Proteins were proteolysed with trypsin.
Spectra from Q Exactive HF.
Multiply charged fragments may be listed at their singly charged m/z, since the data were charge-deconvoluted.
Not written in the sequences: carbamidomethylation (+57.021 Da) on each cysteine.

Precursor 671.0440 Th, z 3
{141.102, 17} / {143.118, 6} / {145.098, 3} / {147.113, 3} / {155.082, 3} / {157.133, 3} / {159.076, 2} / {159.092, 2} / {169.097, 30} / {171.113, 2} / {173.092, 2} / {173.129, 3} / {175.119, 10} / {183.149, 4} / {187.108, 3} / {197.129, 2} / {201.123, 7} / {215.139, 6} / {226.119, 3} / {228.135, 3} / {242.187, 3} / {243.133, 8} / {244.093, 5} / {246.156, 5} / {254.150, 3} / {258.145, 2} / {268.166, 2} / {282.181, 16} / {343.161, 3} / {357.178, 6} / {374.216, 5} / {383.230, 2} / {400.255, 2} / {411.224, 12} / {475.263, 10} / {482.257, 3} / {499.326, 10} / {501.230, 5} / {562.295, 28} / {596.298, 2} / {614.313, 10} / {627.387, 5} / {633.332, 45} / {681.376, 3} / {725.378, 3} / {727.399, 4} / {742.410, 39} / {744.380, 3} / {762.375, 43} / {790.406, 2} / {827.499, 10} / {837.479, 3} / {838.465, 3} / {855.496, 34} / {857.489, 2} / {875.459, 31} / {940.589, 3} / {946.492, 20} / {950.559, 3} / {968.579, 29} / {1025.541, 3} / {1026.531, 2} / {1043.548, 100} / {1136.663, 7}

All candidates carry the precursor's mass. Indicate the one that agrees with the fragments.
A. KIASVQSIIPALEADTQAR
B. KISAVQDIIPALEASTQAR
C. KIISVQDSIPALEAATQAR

Best fit: B
How many b and y ions match? 10 for A, 18 for B and 5 for C.

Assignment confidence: confident
Fragment matches:
ion	m/z
y1 +R	175.119
y2 +A	246.156
y3 +Q	374.216
y4 +T	475.263
y5 +S	562.295
y6 +A	633.332
y7 +E	762.375
y8 +L	875.459
y9 +A	946.492
y10 +P	1043.548
b2 +KI	242.187
b4 +SA	400.255
b5 +V	499.326
b6 +Q	627.387
b7 +D	742.410
b8 +I	855.496
b9 +I	968.579
b11 +PA	1136.663
y10-H2O	1025.541
y10-NH3	1026.531
b4-NH3	383.230
b7-NH3	725.378
b8-H2O	837.479
b8-NH3	838.465
b9-H2O	950.559
a8	827.499
a9	940.589
internal PA-CO	141.102
internal AV-CO	143.118
internal SA	159.076
internal PA	169.097
internal AV	171.113
internal IS-CO	173.129
internal IS	201.123
internal LE-CO	215.139
internal VQ	228.135
internal LE	243.133
internal QD	244.093
internal SAV	258.145
internal IPA	282.181
internal VQD	343.161
internal QDI	357.178
internal PALE	411.224